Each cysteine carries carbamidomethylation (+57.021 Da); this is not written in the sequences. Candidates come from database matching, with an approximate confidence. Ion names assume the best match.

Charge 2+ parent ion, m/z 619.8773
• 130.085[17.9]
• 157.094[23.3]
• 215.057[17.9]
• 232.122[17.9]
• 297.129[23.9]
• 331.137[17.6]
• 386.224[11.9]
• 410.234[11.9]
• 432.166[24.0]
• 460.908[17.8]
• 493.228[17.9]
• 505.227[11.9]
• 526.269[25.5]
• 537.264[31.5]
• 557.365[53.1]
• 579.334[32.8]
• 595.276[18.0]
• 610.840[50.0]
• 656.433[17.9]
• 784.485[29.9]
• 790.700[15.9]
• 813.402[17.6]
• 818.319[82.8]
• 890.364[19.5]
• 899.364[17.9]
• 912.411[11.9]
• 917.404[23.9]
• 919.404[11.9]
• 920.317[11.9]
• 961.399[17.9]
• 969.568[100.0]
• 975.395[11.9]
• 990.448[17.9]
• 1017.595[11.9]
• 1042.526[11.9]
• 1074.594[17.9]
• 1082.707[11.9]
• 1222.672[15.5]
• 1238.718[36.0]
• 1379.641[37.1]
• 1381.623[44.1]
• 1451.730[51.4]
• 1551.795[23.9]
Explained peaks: 130.09 y1-NH3, 157.09 b2, 557.37 y5, 656.43 y6, 784.49 y7, 969.57 y9
Putative IDs:
- GVLGQQVPTLVK: 0.90
PTMs: none
Mass error: +0.5 ppm
Matched intensity: 22%
Backbone bonds with an ion: 5 of 11
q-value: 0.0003
Measured neutral mass: 1237.740 Da

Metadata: The sample originates from Mus musculus. Recorded for this sample: material: liver. The protease here was trypsin. Instrument = TripleTOF 5600.